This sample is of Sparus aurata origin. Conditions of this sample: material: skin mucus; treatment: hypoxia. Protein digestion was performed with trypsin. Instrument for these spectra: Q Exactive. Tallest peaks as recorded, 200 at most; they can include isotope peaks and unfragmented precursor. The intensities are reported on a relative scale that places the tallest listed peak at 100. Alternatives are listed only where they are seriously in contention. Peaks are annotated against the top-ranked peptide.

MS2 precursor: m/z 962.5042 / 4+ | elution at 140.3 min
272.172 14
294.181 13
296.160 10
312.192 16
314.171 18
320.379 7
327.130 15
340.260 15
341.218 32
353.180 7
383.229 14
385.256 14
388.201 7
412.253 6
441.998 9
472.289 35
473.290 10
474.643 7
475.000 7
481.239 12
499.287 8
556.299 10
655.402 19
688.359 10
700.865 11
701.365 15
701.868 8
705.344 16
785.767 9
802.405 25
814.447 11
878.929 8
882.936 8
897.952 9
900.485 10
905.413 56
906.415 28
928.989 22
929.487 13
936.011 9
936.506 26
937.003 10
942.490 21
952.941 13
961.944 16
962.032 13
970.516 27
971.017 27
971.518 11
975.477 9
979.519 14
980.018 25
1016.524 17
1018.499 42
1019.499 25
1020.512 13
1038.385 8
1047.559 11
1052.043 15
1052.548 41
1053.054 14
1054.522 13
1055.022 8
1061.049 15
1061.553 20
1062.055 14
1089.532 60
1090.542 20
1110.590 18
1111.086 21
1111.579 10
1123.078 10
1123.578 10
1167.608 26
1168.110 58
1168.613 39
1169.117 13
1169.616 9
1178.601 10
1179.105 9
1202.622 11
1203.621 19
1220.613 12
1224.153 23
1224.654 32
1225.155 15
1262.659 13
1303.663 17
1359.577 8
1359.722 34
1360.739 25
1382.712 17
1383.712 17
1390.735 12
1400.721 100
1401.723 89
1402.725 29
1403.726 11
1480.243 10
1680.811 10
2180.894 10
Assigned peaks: 294.181 (int. PLT-H2O), 312.192 (int. PLT), 340.260 (b_3), 383.229 (int. PTIA), 385.256 (y_3), 472.289 (y_4), 473.290 (y_4 13C), 655.402 (b_6), 688.359 (y_6), 700.865 (y_13²⁺), 701.365 (y_13²⁺ 13C), 701.868 (y_13²⁺ 13C2), 705.344 (int. PRADHQ), 802.405 (y_7), 900.485 (b_16²⁺), 905.413 (y_8), 906.415 (y_8 13C), 936.011 (b_17²⁺), 970.516 (b_18-H2O²⁺), 971.017 (b_18-H2O²⁺ 13C), 971.518 (b_18-H2O²⁺ 13C2), 979.519 (b_18²⁺), 980.018 (b_18²⁺ 13C), 1018.499 (y_9), 1019.499 (y_9 13C), 1052.043 (b_19-H2O²⁺), 1052.548 (b_19-NH3²⁺), 1053.054 (b_19-NH3²⁺ 13C), 1061.049 (b_19²⁺), 1061.553 (b_19²⁺ 13C), 1062.055 (b_19²⁺ 13C2), 1089.532 (y_10), 1090.542 (y_10 13C), 1110.590 (b_20²⁺), 1111.086 (b_20²⁺ 13C), 1111.579 (b_20²⁺ 13C2), 1167.608 (b_21²⁺), 1168.110 (b_21²⁺ 13C), 1168.613 (b_21²⁺ 13C2), 1169.117 (b_21²⁺ 13C3), 1202.622 (y_11), 1224.153 (b_22²⁺), 1224.654 (b_22²⁺ 13C), 1225.155 (b_22²⁺ 13C2), 1303.663 (y_12), 1382.712 (y_13-H2O), 1383.712 (y_13-H2O 13C), 1400.721 (y_13), 1401.723 (y_13 13C), 1402.725 (y_13 13C2), 1403.726 (y_13 13C3)
Peptide candidates: {"LLIVTDPRADHQPLTEASYVNIPTIALCNTDSPLR": 0.99}
Modified residues: none
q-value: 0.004
Species: Sparus aurata